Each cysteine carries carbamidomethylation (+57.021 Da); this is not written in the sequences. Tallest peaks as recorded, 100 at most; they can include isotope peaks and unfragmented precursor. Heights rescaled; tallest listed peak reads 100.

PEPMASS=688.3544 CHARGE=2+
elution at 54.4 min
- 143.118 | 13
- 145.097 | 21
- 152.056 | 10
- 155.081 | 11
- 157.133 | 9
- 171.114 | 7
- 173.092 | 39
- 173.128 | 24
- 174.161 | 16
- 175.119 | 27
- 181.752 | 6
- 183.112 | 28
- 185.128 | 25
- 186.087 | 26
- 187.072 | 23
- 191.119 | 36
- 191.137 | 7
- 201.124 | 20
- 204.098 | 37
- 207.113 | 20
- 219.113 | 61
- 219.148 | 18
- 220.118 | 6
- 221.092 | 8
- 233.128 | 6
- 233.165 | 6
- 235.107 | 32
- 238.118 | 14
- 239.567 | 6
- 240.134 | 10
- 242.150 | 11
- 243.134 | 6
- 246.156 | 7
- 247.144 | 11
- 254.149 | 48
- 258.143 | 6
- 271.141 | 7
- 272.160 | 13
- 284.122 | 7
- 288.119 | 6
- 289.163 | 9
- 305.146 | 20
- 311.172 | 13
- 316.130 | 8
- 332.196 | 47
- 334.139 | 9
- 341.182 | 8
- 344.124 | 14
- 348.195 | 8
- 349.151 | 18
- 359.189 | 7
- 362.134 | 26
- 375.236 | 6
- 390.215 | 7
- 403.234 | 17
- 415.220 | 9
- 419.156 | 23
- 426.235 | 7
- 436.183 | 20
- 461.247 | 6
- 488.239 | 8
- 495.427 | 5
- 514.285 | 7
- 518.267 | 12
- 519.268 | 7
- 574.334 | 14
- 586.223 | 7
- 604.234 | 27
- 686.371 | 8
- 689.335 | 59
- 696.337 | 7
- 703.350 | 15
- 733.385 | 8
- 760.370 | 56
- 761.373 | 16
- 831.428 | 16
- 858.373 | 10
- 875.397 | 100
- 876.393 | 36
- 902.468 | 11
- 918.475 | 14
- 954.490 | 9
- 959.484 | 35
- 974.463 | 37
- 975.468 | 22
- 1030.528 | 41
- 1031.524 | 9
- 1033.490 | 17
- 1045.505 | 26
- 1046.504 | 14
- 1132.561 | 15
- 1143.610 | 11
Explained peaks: y1 (175.12), a2 (191.12), b2 (219.11), b2+i (220.12), y2 (246.16), b3 (332.20), b4 (403.23), y5 (461.25), y6 (518.27), y6+i (519.27), y8 (703.35), y9 (760.37), y9+i (761.37)
Rank 1: AFLAVNGGQGAGSAR (secure, 99%)
Monoisotopic mass: 1374.7004 Da
Precursor error: -4.5 ppm
Intensity explained: 19%
Bond coverage: 9 of 14
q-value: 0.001
Protein: Ribonucleoside-diphosphate reductase (nrdA, Q1LIR6)
Position in protein: 62-76
Protein's organism: Cupriavidus metallidurans
Order not fixed by the main ion series: A1-F2, V5-N6, G8-Q9, A11-S13

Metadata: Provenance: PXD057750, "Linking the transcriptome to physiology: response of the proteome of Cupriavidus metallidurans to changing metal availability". The sample was sourced from Cupriavidus metallidurans CH34. Sample details: medium: Tris-buffered mineral salt medium with sodium gluconate. The digest was prepared with trypsin. The fragmentation method was HCD, and the measurements were made on Orbitrap Exploris 480.